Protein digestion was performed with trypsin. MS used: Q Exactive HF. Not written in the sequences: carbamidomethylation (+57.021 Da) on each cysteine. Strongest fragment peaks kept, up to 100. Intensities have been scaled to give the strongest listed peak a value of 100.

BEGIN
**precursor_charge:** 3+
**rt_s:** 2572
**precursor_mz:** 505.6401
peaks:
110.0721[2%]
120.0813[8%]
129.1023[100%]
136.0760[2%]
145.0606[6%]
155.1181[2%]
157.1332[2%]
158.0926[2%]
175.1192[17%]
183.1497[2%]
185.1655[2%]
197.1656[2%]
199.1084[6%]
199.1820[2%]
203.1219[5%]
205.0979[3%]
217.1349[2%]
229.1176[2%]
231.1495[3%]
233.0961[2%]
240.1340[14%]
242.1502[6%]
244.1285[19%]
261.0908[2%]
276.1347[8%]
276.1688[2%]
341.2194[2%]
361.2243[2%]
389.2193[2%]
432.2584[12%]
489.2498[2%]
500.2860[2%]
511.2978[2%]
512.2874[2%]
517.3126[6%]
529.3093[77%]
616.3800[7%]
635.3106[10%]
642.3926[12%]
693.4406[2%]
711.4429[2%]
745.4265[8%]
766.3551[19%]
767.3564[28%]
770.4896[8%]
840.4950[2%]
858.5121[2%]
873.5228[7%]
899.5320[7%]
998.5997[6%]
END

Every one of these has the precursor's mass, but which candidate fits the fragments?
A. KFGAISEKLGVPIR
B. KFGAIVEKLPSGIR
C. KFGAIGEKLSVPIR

Option B.

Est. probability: 99%
Labelled peaks: imm. F = 120.0813, internal SG = 145.0606, y1-NH3+ = 158.0926, y1+ = 175.1192, internal FG = 205.0979, internal VE = 229.1176, internal GAI = 242.1502, internal FGA = 276.1347, b2+ = 276.1688, internal GAIV = 341.2194, internal FGAI = 389.2193, y4+ = 432.2584, b5-NH3+ = 500.2860, y5-H2O+ = 511.2978, y5-NH3+ = 512.2874, b5+ = 517.3126, y5+ = 529.3093, b6+ = 616.3800, y6+ = 642.3926, b7+ = 745.4265, y7+ = 770.4896, b8+ = 873.5228, y8+ = 899.5320, y9+ = 998.5997